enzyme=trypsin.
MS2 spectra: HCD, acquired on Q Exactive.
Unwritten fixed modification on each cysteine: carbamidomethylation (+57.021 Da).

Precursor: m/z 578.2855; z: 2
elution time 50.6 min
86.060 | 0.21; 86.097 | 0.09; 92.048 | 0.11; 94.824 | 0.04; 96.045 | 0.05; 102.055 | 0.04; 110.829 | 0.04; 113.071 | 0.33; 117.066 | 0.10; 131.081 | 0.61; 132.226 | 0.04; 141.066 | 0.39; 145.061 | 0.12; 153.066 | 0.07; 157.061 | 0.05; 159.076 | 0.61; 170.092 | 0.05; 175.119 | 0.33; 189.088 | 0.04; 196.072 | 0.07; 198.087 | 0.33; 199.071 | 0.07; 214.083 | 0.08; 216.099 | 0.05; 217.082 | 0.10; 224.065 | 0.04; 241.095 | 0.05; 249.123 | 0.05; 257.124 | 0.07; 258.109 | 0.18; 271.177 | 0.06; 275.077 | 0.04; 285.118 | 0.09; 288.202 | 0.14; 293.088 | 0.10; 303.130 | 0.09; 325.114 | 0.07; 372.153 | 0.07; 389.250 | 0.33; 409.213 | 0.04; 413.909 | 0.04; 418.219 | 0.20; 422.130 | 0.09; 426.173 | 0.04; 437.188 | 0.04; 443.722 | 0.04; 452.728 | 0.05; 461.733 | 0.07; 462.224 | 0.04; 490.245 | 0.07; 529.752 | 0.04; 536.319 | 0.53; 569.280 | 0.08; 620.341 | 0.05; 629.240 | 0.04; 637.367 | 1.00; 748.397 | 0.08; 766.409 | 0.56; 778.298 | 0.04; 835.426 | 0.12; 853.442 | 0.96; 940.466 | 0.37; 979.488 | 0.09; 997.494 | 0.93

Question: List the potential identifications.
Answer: GTGSSQ(+0.98)TFTIR, probability 0.99

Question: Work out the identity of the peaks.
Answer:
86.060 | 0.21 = none; 86.097 | 0.09 = L/I immonium; 92.048 | 0.11 = none; 94.824 | 0.04 = none; 96.045 | 0.05 = none; 102.055 | 0.04 = none; 110.829 | 0.04 = none; 113.071 | 0.33 = none; 117.066 | 0.10 = internal GS-28; 131.081 | 0.61 = a2; 132.226 | 0.04 = none; 141.066 | 0.39 = b2-18; 145.061 | 0.12 = internal GS; 153.066 | 0.07 = none; 157.061 | 0.05 = none; 159.076 | 0.61 = b2; 170.092 | 0.05 = none; 175.119 | 0.33 = y1; 189.088 | 0.04 = internal SQ(+0.98)-28; 196.072 | 0.07 = none; 198.087 | 0.33 = b3-18; 199.071 | 0.07 = internal SQ(+0.98)-18; 214.083 | 0.08 = none; 216.099 | 0.05 = b3; 217.082 | 0.10 = internal SQ(+0.98); 224.065 | 0.04 = none; 241.095 | 0.05 = none; 249.123 | 0.05 = internal TF; 257.124 | 0.07 = none; 258.109 | 0.18 = none; 271.177 | 0.06 = y2-17; 275.077 | 0.04 = none; 285.118 | 0.09 = b4-18; 288.202 | 0.14 = y2; 293.088 | 0.10 = none; 303.130 | 0.09 = b4; 325.114 | 0.07 = none; 372.153 | 0.07 = b5-18; 389.250 | 0.33 = y3; 409.213 | 0.04 = none; 413.909 | 0.04 = none; 418.219 | 0.20 = y7-18(2+); 422.130 | 0.09 = none; 426.173 | 0.04 = none; 437.188 | 0.04 = none; 443.722 | 0.04 = none; 452.728 | 0.05 = none; 461.733 | 0.07 = y8-18(2+); 462.224 | 0.04 = y8-17(2+); 490.245 | 0.07 = y9-18(2+); 529.752 | 0.04 = none; 536.319 | 0.53 = y4; 569.280 | 0.08 = p-18(2+); 620.341 | 0.05 = y5-17; 629.240 | 0.04 = none; 637.367 | 1.00 = y5; 748.397 | 0.08 = y6-18; 766.409 | 0.56 = y6; 778.298 | 0.04 = none; 835.426 | 0.12 = y7-18; 853.442 | 0.96 = y7; 940.466 | 0.37 = y8; 979.488 | 0.09 = y9-18; 997.494 | 0.93 = y9

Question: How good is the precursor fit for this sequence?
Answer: Computed m/z 578.2857, giving -0.3 ppm error.

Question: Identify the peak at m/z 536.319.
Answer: m/z 536.319 corresponds to y4, i.e. the last 4 residues (FTIR), charge 1+.

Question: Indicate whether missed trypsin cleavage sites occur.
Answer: Missed cleavages: none.

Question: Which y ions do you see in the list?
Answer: y1, y2, y3, y4, y5, y6, y7, y8 and y9.